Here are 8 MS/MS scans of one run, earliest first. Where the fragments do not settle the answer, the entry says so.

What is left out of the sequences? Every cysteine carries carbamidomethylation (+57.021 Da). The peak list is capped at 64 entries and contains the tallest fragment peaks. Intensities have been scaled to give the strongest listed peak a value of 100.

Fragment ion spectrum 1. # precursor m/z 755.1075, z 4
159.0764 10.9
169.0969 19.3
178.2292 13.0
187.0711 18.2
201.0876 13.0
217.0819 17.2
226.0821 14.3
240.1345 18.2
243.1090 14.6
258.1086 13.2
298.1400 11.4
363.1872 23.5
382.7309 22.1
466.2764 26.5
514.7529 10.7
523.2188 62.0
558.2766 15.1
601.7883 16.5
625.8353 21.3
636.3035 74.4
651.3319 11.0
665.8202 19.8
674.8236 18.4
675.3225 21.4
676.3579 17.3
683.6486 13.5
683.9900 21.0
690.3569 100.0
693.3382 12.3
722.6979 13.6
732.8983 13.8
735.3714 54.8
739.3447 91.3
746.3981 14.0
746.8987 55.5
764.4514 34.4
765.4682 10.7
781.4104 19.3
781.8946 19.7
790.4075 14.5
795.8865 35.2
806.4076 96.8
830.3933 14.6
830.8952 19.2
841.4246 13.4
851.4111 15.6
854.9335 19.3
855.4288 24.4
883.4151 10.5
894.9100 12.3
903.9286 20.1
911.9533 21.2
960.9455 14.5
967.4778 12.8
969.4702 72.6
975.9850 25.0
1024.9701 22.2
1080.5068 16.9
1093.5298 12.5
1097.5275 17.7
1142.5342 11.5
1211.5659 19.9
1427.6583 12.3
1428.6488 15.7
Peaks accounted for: 363.1872 [y3]; 523.2188 [y4]; 636.3035 [y5]; 735.3714 [y6]; 806.4076 [y7]; 969.4702 [y8]; 1097.5275 [y9]; 1211.5659 [y10]; 1427.6583 [y12]; 674.8236 [b12 2+]; 739.3447 [b13 2+]; 795.8865 [b14 2+]; 903.9286 [b16 2+]; 960.9455 [b17 2+]; 1024.9701 [b18 2+]; 683.6486 [b18 3+]; 1080.5068 [y9-NH3]; 764.4514 [b7-H3PO4]; 382.7309 [b7-H3PO4 2+]; 514.7529 [b9-H2O 2+]; 558.2766 [b10-H2O 2+]; 601.7883 [b11-H2O 2+]; 625.8353 [b12-H3PO4 2+]; 665.8202 [b12-H2O 2+]; 690.3569 [b13-H3PO4 2+]; 746.8987 [b14-H3PO4 2+]; 790.4075 [b15-H3PO4 2+]; 830.3933 [b15-H2O 2+]; 830.8952 [b15-NH3 2+]; 854.9335 [b16-H3PO4 2+]; 894.9100 [b16-H2O 2+]; 911.9533 [b17-H3PO4 2+]; 975.9850 [b18-H3PO4 2+]; 217.0819 [SE internal]; 243.1090 [NQ internal]; 258.1086 [QE internal]; 675.3225 [b12 2+ isotope]; 855.4288 [b16-H3PO4 2+ isotope]
Assignment: RRPVSVS[Phospho]PSSSQEISENQYAVICSEK
Confidence: leaning, 75%
Other possibilities: RRPVS[Phospho]VSPSSSQEISENQYAVICSEK, doubtful, 20%
The fragments leave the site open.

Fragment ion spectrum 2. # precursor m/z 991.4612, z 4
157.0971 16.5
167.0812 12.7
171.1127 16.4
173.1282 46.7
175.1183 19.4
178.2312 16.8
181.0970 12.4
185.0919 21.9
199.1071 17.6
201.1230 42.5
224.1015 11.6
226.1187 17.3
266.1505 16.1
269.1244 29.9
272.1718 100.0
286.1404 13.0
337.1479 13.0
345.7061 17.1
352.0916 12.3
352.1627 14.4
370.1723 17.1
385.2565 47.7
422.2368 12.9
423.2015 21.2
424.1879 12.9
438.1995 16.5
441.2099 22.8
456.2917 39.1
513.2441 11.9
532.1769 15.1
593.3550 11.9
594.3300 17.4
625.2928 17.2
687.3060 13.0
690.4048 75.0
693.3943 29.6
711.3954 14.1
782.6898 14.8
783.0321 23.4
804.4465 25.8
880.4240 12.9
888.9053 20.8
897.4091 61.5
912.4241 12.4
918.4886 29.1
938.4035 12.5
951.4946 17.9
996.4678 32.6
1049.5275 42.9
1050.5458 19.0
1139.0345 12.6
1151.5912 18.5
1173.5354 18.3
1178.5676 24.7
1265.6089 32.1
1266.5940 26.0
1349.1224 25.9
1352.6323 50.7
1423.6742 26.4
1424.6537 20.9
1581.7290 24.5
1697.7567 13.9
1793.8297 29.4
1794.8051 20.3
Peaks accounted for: 175.1183 [y1]; 272.1718 [y2]; 385.2565 [y3]; 456.2917 [y4]; 593.3550 [y5]; 690.4048 [y6]; 345.7061 [y6 2+]; 804.4465 [y7]; 918.4886 [y8]; 1049.5275 [y9]; 1178.5676 [y10]; 1265.6089 [y11]; 1352.6323 [y12]; 1423.6742 [y13]; 1581.7290 [y15]; 1793.8297 [y17]; 897.4091 [y17 2+]; 996.4678 [y19 2+]; 1139.0345 [y22 2+]; 201.1230 [b2]; 711.3954 [b8]; 1151.5912 [b13]; 888.9053 [y17-NH3 2+]; 1173.5354 [y23-H3PO4 2+]; 1794.8051 [y36-H2O 2+]; 693.3943 [b8-H2O]; 173.1282 [a2]; 157.0971 [VG internal]; 167.0812 [PS-H2O internal]; 171.1127 [VA internal]; 181.0970 [PT-H2O internal]; 185.0919 [PS internal]; 199.1071 [PT internal]; 226.1187 [APG internal]; 269.1244 [PGN internal]; 286.1404 [PTS internal]; 352.0916 [PSS[Phospho] internal]; 370.1723 [PGNT internal]; 441.2099 [PGNTA internal]
Assignment: TVVGPSVAPGNTAPSPSS[Phospho]PTSPTPDGTASSEMNNPHAIPR
Confidence: tentative, 55%
Other possibilities: TVVGPSVAPGNTAPS[Phospho]PSSPTSPTPDGTASSEMNNPHAIPR, doubtful, 25%; TVVGPSVAPGNTAPSPSSPTS[Phospho]PTPDGTASSEMNNPHAIPR, doubtful, 10%
The fragments leave the site open.

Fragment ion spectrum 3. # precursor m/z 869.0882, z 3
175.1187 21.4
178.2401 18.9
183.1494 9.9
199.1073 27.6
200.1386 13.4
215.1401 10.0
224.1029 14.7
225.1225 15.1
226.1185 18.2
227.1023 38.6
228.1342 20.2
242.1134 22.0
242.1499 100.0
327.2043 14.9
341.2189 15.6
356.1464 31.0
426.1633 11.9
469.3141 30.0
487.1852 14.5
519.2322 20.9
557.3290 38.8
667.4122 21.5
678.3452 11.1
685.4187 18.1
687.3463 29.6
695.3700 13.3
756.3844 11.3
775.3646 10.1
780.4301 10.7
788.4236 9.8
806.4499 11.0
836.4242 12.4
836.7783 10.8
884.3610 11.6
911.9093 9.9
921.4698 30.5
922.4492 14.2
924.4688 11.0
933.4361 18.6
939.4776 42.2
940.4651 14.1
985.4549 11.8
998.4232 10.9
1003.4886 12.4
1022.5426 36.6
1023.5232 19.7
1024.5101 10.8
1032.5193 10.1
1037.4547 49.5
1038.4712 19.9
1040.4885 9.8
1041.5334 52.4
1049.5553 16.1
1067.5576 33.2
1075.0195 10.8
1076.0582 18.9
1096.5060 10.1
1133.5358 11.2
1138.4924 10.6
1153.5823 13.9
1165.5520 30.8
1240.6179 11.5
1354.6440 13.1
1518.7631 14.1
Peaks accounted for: 557.3290 [y5]; 1037.4547 [y9]; 519.2322 [y9 2+]; 1138.4924 [y10]; 469.3141 [b4]; 667.4122 [b6]; 1022.5426 [b9]; 1153.5823 [b10]; 1240.6179 [b11]; 1354.6440 [b12]; 200.1386 [y2-H2O]; 939.4776 [y9-H3PO4]; 1133.5358 [y21-H3PO4 2+]; 1024.5101 [b19-H3PO4 2+]; 836.4242 [precursor-H3PO4 3+]; 341.2189 [LQV internal]; 356.1464 [PEE internal]; 487.1852 [PEEM internal]
Assignment: KLQVPTPEEMSNLTPESS[Phospho]PELAK
Confidence: leaning, 75%
Other possibilities: KLQVPTPEEMSNLTPES[Phospho]SPELAK, doubtful, 25%
The fragments leave the site open.

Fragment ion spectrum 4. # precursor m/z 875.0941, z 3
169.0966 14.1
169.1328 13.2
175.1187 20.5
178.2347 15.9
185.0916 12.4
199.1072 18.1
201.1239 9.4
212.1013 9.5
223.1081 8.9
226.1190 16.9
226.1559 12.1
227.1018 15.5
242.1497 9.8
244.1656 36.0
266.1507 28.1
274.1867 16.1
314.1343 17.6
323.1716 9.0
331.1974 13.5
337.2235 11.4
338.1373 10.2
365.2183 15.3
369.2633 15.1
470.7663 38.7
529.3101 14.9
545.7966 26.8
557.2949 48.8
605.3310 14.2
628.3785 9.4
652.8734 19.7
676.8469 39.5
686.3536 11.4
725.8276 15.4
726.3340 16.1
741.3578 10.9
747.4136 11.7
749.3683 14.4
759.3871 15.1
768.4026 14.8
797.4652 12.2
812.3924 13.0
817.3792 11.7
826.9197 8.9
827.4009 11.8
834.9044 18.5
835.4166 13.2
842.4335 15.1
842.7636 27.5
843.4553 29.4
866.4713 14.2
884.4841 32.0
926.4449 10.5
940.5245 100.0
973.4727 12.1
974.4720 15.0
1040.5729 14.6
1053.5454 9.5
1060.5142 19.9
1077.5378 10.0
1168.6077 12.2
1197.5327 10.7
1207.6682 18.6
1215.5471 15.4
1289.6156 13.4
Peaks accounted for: 244.1656 [y2]; 331.1974 [y3]; 557.2949 [y5]; 759.3871 [y7]; 973.4727 [y9]; 1060.5142 [y10]; 369.2633 [b3]; 797.4652 [b7]; 725.8276 [b12 2+]; 226.1559 [y2-H2O]; 1197.5327 [y21-NH3 2+]; 545.7966 [b10-H3PO4 2+]; 676.8469 [b12-H3PO4 2+]; 817.3792 [b14-NH3 2+]; 974.4720 [b17-H2O 2+]; 842.4335 [precursor-H3PO4 3+]; 314.1343 [PES internal]; 726.3340 [b12 2+ isotope]; 842.7636 [precursor-H3PO4 3+ isotope]
Assignment: LVRPLSMSHS[Phospho]FDLSDVTTPESPK
Confidence: tentative, 45%
Other possibilities: LVRPLSMS[Phospho]HSFDLSDVTTPESPK, tentative, 40%
The fragments leave the site open.

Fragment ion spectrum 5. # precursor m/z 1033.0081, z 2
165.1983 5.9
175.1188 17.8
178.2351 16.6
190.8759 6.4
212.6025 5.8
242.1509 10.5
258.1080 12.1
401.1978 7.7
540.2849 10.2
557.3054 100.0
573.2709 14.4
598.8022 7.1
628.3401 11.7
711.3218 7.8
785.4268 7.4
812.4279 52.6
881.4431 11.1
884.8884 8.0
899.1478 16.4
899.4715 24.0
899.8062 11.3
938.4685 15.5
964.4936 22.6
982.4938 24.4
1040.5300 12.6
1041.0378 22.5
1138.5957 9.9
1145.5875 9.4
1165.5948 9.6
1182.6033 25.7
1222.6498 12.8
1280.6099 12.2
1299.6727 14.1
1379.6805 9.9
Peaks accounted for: 175.1188 [y1]; 557.3054 [y5]; 628.3401 [y6]; 812.4279 [y8]; 1280.6099 [y12]; 1379.6805 [y13]; 785.4268 [b7]; 540.2849 [y5-NH3]; 881.4431 [y9-H3PO4]; 982.4938 [y10-H3PO4]; 1182.6033 [y12-H3PO4]; 242.1509 [IQ internal]; 258.1080 [QE internal]
Assignment: LAIQEMVSLTS[Phospho]PSAPPTSR
Confidence: leaning, 70%
Other possibilities: LAIQEMVSLT[Phospho]SPSAPPTSR, doubtful, 15%
The fragments leave the site open.

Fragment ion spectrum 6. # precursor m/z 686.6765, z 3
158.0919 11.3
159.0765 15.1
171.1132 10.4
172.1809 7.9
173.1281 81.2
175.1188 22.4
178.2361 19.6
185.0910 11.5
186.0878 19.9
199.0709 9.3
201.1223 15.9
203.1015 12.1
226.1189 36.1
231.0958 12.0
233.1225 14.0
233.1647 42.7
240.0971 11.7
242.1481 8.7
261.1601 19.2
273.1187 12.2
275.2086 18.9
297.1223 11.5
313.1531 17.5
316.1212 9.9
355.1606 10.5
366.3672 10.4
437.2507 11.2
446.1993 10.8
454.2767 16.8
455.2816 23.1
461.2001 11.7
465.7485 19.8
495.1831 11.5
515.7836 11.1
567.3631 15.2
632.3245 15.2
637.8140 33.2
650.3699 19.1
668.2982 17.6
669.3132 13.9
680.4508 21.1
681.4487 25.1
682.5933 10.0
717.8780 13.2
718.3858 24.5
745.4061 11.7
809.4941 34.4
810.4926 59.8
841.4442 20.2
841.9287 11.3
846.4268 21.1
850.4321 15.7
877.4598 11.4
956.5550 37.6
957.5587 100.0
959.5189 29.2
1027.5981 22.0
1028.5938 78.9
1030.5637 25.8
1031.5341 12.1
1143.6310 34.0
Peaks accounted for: 175.1188 [y1]; 846.4268 [y7]; 959.5189 [y8]; 1030.5637 [y9]; 515.7836 [y9 2+]; 1143.6310 [y10]; 650.3699 [y12 2+]; 261.1601 [b2]; 158.0919 [y1-NH3]; 850.4321 [y16-H3PO4 2+]; 233.1647 [a2]
Assignment: LFTES[Phospho]TGVLALEDKELGR
Confidence: tentative, 50%
Other possibilities: LFT[Phospho]ESTGVLALEDKELGR, doubtful, 35%; LFTEST[Phospho]GVLALEDKELGR, doubtful, 5%
The fragments leave the site open.

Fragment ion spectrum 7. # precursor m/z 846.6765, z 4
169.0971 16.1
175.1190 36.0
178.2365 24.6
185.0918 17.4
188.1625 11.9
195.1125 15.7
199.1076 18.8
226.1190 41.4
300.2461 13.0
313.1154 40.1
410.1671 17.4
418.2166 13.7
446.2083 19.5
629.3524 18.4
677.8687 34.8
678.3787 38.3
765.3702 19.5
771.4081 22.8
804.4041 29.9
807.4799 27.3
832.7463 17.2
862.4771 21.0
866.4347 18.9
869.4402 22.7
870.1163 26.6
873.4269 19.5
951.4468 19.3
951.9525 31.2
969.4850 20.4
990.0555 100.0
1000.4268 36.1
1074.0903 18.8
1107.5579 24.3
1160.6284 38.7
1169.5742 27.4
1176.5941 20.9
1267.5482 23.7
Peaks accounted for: 175.1190 [y1]; 807.4799 [y7]; 1160.6284 [y11]; 629.3524 [y12 2+]; 677.8687 [y13 2+]; 169.0971 [b2]; 771.4081 [b8]; 951.4468 [b19 2+]; 226.1190 [PGA internal]; 951.9525 [b19 2+ isotope]
Assignment: APPSPHIAPS[Phospho]PWGPSSPTGQPPPGAQSSVVIFR
Confidence: tentative, 55%
Other possibilities: APPSPHIAPSPWGPSS[Phospho]PTGQPPPGAQSSVVIFR, doubtful, 20%; APPS[Phospho]PHIAPSPWGPSSPTGQPPPGAQSSVVIFR, doubtful, 5%; APPSPHIAPSPWGPS[Phospho]SPTGQPPPGAQSSVVIFR, doubtful, 5%
The fragments leave the site open.

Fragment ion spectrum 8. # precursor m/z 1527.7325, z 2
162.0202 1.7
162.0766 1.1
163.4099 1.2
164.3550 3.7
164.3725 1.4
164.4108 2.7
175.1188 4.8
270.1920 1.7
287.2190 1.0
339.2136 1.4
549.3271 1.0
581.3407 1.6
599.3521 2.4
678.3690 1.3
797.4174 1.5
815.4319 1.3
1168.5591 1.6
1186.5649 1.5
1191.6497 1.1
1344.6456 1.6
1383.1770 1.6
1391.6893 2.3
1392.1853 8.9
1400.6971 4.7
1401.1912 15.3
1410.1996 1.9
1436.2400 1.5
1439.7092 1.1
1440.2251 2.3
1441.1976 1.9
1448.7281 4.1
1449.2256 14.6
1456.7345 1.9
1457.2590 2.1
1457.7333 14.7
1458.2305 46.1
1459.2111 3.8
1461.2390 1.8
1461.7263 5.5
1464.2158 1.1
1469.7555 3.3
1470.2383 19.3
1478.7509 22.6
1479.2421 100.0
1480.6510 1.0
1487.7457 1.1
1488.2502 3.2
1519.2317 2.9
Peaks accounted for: 175.1188 [y1]; 549.3271 [y4]; 678.3690 [y5]; 1191.6497 [y10]; 270.1920 [b2]; 599.3521 [b5]; 815.4319 [b7]; 1186.5649 [b11]; 339.2136 [b3-H2O]; 581.3407 [b5-H2O]; 797.4174 [b7-H2O]; 1168.5591 [b11-H2O]; 1391.6893 [b27-H3PO4 2+]; 1478.7509 [precursor-H3PO4 2+]; 1519.2317 [precursor-NH3 2+]
Assignment: RLSLESEGANEGAT[Phospho]AAPELSALEEAFRR
Confidence: tentative, 55%
Other possibilities: RLSLES[Phospho]EGANEGATAAPELSALEEAFRR, doubtful, 15%; RLSLESEGANEGATAAPELS[Phospho]ALEEAFRR, doubtful, 10%; RLS[Phospho]LESEGANEGATAAPELSALEEAFRR, doubtful, 5%
The fragments leave the site open.

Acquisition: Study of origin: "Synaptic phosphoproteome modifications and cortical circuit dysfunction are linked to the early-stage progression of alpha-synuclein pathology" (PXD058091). Sample source (organism): Mus musculus. Sample conditions: strain: C57; material: sensorimotor cortex homogenate; treatment: alpha-synuclein preformed fibrils; time: 3 months post-injection; extract: phosphopeptide enrichment (PolyMAC). Proteolytic enzyme: trypsin. Acquisition details: instrument Orbitrap Fusion Lumos, fragmentation HCD.